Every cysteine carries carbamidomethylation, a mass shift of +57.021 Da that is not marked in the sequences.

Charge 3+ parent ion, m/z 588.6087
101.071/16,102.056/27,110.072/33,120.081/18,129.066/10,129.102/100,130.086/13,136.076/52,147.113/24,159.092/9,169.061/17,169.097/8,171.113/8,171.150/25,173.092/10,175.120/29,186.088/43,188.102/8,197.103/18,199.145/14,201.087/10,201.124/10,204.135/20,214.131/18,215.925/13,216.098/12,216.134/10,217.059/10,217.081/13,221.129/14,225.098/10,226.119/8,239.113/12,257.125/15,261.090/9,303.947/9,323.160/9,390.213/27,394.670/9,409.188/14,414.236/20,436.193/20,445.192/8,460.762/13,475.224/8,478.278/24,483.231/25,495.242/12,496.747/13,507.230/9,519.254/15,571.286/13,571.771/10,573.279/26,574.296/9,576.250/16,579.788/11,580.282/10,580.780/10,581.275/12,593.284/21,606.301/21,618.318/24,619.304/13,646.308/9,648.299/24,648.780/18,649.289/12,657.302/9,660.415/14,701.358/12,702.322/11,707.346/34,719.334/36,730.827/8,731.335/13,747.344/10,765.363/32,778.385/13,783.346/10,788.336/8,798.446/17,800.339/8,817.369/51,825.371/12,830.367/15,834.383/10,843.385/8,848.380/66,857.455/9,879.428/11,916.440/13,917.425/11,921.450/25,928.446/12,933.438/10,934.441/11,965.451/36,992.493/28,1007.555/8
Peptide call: KTTGEENGVEAEEWGK, very high, 99%
Molecular formula: C74H114N20O30
Monoisotopic mass: 1762.8010 Da
Precursor mass error: +1.9 ppm
Bonds covered: 9 of 15
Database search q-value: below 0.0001
Taxon: Mus musculus
Precursor neutral mass: 1762.804 Da
Order not shown by the fragments: K1-E6, N7-G8
Peak labels: 147.113 (y(1)), 204.135 (y(2)), 390.213 (y(3)), 519.254 (y(4)), 648.299 (y(5)), 719.334 (y(6)), 848.380 (y(7)), 646.308 (b(6)), 817.369 (b(8)), 409.188 (b(8)^2), 916.440 (b(9)), 129.102 (y(1)-H2O), 130.086 (y(1)-NH3), 830.367 (y(7)-H2O), 800.339 (b(8)-NH3), 102.056 (E immonium), 159.092 (W immonium)

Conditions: Sample from Mus musculus. Proteins were proteolysed with trypsin. Measured on Q Exactive HF-X (HCD).